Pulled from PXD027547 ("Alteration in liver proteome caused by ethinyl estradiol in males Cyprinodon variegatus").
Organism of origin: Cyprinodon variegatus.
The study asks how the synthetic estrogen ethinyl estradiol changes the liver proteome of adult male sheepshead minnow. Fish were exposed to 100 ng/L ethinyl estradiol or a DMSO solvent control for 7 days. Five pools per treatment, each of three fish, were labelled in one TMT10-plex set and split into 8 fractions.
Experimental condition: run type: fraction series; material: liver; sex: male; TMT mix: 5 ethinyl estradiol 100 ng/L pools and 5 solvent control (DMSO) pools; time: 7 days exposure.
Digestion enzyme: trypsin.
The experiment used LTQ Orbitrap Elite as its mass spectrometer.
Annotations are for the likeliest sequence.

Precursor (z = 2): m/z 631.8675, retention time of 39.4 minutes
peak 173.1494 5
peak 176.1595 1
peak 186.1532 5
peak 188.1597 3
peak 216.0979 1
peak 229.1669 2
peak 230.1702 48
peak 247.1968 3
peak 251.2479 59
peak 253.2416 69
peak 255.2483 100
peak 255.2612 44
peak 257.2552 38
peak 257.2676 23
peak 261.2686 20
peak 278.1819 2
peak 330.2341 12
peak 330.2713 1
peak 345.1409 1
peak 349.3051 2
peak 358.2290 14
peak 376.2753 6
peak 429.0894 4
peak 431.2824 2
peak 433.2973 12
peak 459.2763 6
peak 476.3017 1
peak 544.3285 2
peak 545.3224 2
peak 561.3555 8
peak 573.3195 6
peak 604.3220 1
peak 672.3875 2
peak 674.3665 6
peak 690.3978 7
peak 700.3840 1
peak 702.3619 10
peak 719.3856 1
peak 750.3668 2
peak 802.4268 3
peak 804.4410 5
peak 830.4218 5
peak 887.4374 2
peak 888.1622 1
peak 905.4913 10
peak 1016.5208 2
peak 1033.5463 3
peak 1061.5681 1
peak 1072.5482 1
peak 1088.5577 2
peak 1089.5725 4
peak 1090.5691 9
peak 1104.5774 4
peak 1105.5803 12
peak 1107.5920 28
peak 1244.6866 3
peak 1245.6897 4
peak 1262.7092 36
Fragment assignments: 376.2753 (y1 +K[TMT6plex]) | 433.2973 (y2 +G) | 561.3555 (y3 +Q) | 690.3978 (y4 +E) | 804.4410 (y5 +N) | 905.4913 (y6 +T) | 358.2290 (b1 +[TMT6plex]-Q) | 459.2763 (b2 +T) | 573.3195 (b3 +N) | 702.3619 (b4 +E) | 830.4218 (b5 +Q) | 887.4374 (b6 +G) | 544.3285 (y3-NH3) | 672.3875 (y4-H2O) | 330.2341 (a1) | 431.2824 (a2) | 545.3224 (a3) | 674.3665 (a4) | 802.4268 (a5) | 1262.7092 (prec) | 230.1702 (intact tag)
Top hit: [TMT6plex]-QTNEQGK[TMT6plex] 0.90
Intensity explained: 31% | Backbone bonds with an ion: 6 of 6 | Precursor neutral mass: 1261.720 Da | Stretches of unproven order: none